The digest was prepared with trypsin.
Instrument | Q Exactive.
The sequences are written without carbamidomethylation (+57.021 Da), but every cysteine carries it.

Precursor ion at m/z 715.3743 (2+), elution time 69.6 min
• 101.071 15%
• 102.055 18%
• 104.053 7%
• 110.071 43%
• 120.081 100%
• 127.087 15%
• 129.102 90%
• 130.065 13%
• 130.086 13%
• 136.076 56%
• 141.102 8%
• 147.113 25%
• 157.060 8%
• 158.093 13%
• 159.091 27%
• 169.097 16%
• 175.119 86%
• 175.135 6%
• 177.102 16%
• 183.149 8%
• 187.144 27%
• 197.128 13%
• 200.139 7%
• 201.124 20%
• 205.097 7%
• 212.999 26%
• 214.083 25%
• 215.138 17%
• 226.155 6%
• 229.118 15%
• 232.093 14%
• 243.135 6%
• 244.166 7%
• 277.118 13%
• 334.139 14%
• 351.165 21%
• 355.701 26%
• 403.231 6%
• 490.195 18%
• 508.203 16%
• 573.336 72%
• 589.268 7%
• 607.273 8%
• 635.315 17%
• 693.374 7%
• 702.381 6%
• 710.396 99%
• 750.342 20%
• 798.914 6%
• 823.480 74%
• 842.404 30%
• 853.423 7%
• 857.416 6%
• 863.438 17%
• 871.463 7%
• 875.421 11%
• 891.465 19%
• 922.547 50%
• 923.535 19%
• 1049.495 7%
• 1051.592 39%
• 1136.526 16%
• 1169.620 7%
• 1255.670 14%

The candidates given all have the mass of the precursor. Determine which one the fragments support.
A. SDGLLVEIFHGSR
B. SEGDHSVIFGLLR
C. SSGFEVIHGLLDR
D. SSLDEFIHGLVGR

C = SSGFEVIHGLLDR. How many b and y ions does each candidate match? 1 for A, 1 for B, 13 for C and 2 for D.

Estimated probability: 99%
Matched peaks:
102.055: imm. E
110.071: imm. H
120.081: imm. F
157.060: b2-H2O+
158.093: y1-NH3+
175.119: y1+
177.102: int(GF-CO)
201.124: int(EV-CO)
205.097: int(GF)
214.083: b3-H2O+
229.118: int(EV)
232.093: b3+
277.118: int(FE)
334.139: int(GFE)
355.701: y6++
403.231: y3+
490.195: b5-H2O+
508.203: b5+
573.336: y5+
589.268: b6-H2O+
607.273: b6+
693.374: y6-NH3+
710.396: y6+
823.480: y7+
857.416: b8+
922.547: y8+
1051.592: y9+
1255.670: y11+
Looks chimeric with: HLQYGGWPASGEIDIMESR/3 at m/z 716.01, with y5+ 635.315, y6+ 750.342, y9+ 1049.495, y10+ 1136.526